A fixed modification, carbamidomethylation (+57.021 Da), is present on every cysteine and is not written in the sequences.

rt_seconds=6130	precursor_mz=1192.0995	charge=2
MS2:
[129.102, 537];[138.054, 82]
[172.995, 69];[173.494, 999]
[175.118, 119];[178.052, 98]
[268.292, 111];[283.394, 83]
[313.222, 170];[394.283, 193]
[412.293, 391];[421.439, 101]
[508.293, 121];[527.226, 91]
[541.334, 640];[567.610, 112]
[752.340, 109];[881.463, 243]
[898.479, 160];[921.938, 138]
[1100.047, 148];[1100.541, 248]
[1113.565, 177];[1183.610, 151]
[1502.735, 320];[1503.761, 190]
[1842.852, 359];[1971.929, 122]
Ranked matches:
1. ALKVEPENPEYNTGYAVVAYR, probability 0.90
Mods: none | Molecular formula: C108H163N27O34 | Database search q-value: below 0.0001 | Source protein: Antiviral innate immune response effector IFIT1 (Ifit1, Q64282) | Taxon: Mus musculus | Neutral mass: 2382.184 Da
Peaks accounted for: y1 175.12, b3 313.22, b4-18 394.28, b4 412.29, y4 508.29, b5 541.33, b8 881.46, y8 898.48, y16^2 921.94, y19^2 1100.05, y19^2 iso1 1100.54, y10 1113.57, parent-17^2 1183.61, y13 1502.74, y16 1842.85, y17 1971.93

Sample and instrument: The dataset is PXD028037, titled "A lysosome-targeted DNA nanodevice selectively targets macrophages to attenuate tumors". organism=Mus musculus. Protease: trypsin. For these measurements the instrument was Orbitrap Fusion Lumos and fragmentation was done by HCD.